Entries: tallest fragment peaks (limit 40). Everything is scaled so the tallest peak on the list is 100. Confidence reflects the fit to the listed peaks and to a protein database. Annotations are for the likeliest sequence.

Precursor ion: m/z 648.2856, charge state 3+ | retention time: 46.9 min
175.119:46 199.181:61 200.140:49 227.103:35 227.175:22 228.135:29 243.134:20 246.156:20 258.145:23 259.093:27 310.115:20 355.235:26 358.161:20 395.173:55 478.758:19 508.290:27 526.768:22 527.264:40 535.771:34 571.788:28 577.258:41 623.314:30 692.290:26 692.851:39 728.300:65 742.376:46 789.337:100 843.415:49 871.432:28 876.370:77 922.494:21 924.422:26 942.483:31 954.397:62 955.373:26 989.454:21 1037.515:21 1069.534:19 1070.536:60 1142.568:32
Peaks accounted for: 175.119: y1, 246.156: y2, 310.115: b3, 395.173: y7^2, 577.258: y5, 692.290: y6, 728.300: b7, 789.337: y7, 876.370: y8, 954.397: b9, 989.454: y9
Putative peptide: GHDVGFDPEISPDSDEAR
Match probability: 99%
Precursor mass error: +0.5 ppm | Matched intensity: 37% | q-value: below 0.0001 | Source protein: Glycosyl transferase, group 1 (Pden_1803, A1B306) | Location: 124-141 | Species: Paracoccus denitrificans | Neutral mass: 1941.835 Da | Order taken from the database: G1-D3, V4-D7, P8-E9, S14-E16
Looks chimeric with: LIQVTHDALMR (2+, m/z 648.86): 227.175: b2, 355.235: b3, 843.415: y7, 942.483: y8, 1070.536: y9

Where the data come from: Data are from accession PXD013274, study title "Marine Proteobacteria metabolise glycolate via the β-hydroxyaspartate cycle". Organism of origin: Paracoccus denitrificans PD1222. Experimental condition: strain: PD1222; material: cells; time: mid-exponential phase; extract: SDS lysate, tryptic peptides (SP3). Protein cleavage by trypsin. For these measurements the instrument was Q Exactive.